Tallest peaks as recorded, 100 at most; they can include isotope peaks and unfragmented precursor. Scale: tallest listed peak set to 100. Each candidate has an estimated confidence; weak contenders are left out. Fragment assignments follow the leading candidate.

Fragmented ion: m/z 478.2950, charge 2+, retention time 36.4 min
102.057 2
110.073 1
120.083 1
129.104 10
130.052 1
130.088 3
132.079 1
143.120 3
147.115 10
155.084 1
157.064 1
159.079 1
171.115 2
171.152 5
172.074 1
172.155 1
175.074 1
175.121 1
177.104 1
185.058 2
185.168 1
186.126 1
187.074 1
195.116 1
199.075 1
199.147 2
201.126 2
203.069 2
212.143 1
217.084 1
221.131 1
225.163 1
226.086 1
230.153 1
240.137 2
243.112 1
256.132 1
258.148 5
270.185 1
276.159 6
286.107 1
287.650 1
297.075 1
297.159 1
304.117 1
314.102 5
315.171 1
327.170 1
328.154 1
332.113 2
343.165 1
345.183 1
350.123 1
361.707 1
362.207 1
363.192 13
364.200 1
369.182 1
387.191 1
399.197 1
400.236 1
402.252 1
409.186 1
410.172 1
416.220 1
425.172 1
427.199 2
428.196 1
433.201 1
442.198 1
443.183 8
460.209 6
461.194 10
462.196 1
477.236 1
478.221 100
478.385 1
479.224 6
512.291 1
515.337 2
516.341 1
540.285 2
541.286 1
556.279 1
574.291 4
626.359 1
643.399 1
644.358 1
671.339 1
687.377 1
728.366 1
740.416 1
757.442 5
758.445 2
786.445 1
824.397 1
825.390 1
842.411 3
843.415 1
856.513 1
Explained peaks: a2 171.152, a2 isotope 172.155, b2 199.147, y3 402.252, y4 515.337, y4 isotope 516.341, y5 643.399, y6-NH3 740.416, y6 757.442, y6 isotope 758.445, y7 856.513
Proposed sequence: VVNQINRI (leaning, 80%); VVNQLNRI (doubtful, 10%)
These differ only by I and L, which have the same mass.
Observed mass: 954.575 Da

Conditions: Experimental condition: material: bacterial cells; medium: meat simulation medium; time: exponential growth phase. The enzyme used for digestion was trypsin. The fragmentation method was HCD, and the measurements were made on Q Exactive HF-X.